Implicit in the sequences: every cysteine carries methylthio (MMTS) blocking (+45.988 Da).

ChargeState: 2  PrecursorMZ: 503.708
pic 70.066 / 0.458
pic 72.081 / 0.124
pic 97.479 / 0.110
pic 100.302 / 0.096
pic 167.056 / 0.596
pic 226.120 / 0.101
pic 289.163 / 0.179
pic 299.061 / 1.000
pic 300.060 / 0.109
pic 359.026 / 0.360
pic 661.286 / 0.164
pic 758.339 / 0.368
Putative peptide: VCPQEDNR, probability 90%
Modified residues: only the fixed ones | Matched intensity: 35% | Cleavages seen: 3 of 7
Peak identities: 70.066 (immonium P) | 758.339 (y6) | 289.163 (y2) | 661.286 (y5) | 72.081 (immonium V)

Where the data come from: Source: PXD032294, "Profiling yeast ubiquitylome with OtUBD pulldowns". Taxon: Saccharomyces cerevisiae. The sample was digested using trypsin. Source instrument: Q Exactive.